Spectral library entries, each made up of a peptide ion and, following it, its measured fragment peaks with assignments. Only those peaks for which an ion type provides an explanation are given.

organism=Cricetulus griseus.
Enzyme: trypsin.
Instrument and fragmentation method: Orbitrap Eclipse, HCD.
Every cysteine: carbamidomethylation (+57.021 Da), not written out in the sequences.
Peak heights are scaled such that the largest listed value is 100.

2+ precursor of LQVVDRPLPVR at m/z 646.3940
175.119 76 y1
214.155 10 a2
242.150 43 b2
341.218 16 b3
369.188 10 internal DRP
369.241 100 y6^2
581.374 21 y5
835.473 11 y7-17
934.550 15 y8-17
1033.613 22 y9-17
1089.672 16 a10
1117.667 17 b10
Probability correct: 98%

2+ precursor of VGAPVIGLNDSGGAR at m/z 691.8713
157.096 13 b2
169.097 3 internal AP
169.133 32 internal PV-28
175.120 6 y1
197.128 33 internal PV
200.139 3 a3
226.118 4 internal GAP
228.133 6 b3
268.164 4 internal APV
297.193 4 a4
310.211 10 internal PVI
325.187 12 b4
367.233 5 internal PVIG
396.260 6 a5
424.255 12 b5
447.230 12 y5
480.245 6 y10^2
509.344 4 a6
537.340 6 b6
562.256 5 y6
569.795 3 y12-17^2
578.308 65 y12^2
613.827 4 y13^2
676.299 19 y7
789.383 15 y8
846.404 100 y9
959.488 73 y10
1058.557 15 y11
1155.607 20 y12
Probability correct: 99%

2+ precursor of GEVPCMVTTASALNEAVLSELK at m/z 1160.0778
187.071 12 b2
230.096 8 internal PC-28
258.090 41 internal PC
389.131 40 internal PCM
476.270 14 y4
488.195 52 internal VPCM
589.244 20 internal PCMVT
589.361 23 y5
674.267 23 b6
688.423 9 y6
690.293 11 internal PCMVTT
773.333 16 b7
874.381 9 b8
888.495 8 y8
1002.529 25 y9
1008.512 8 y19-18^2
1008.996 17 y19-17^2
1017.513 81 y19^2
1046.477 8 b10
1115.633 25 y10
1186.664 24 y11
1273.703 54 y12
1344.735 47 y13
1445.776 44 y14
1546.821 100 y15
1645.890 33 y16
1776.933 12 y17
1936.964 8 y18
2034.034 19 y19
Probability correct: 99%

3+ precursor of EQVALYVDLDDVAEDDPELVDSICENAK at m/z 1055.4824
227.101 33 internal PE
240.099 9 b2-18
258.109 22 b2
332.190 9 y3
339.166 26 b3-18
340.183 22 internal PEL
357.177 14 b3
410.201 27 b4-18
428.213 18 b4
461.235 11 y4
523.289 15 b5-18
541.297 26 b5
621.265 40 y5
687.830 24 y12^2
688.329 32 y12^2 M+1
704.362 26 b6
734.350 14 y6
803.426 20 b7
821.392 30 y7
936.406 100 y8
1035.478 63 y9
1148.555 24 y10
1261.585 12 b11
1277.604 11 y11
1278.597 11 y11 M+1
1374.654 55 y12
1489.675 14 y13
1604.706 11 y14
1605.723 15 y14 M+1
1733.756 14 y15
Probability correct: 99%